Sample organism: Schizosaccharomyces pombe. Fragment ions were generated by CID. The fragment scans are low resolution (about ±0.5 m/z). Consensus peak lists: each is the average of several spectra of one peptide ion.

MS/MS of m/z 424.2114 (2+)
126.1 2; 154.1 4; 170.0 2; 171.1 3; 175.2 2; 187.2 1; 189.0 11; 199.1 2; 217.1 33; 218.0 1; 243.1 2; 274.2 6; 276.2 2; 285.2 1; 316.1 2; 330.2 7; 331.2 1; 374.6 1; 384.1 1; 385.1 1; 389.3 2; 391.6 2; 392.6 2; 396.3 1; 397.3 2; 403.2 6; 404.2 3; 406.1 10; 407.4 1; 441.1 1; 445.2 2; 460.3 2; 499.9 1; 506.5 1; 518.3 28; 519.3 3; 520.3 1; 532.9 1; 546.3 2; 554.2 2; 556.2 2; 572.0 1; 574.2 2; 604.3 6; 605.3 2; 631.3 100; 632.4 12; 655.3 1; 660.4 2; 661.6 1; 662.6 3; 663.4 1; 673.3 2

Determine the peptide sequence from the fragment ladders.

Precursor at m/z 424.2114 and 2+, hence neutral mass 846.408 Da.

y-ion ladder, read starting at the C-terminus, from H2O plus a proton (19.018):
y1 175.2: +156.2 = R
y2 274.2: +99.0 = V
y3 403.2: +129.0 = E
y4 518.3: +115.1 = D
y5 631.3: +113.0 = L/I
Mass difference, last y ion to MH+: 216.1 = a mass that would fit C + L/I, or D + T, or E + S

b ladder, starting at 1.007 for a proton, read from the N-terminus:
b2 217.1: +216.1 = a mass that would fit C + L/I, or D + T, or E + S
b3 330.2: +113.1 = L/I
b4 445.2: +115.0 = D
b5 574.2: +129.0 = E
b6 673.3: +99.1 = V
Whole peptide (MH+, less water) minus the last b ion: 156.1 = R

Combined: [216.1]LDEVR. These steps give only the mass of each gap. Leu and Ile weigh the same, so both are written L.

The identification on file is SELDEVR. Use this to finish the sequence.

216.1 = SE (calculated 216.075)
The whole peptide comes to 846.408 Da, against 846.408 measured.

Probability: 99%
Fragment assignments:
y1 175.2
a2 189.0
b2-H2O 199.1
b2 217.1
y2 274.2
b3 330.2
y3 403.2
b4 445.2
y4 518.3
y4 isotope 519.3
a5 546.3
b5 574.2
y5 631.3
y5 isotope 632.4
b6 673.3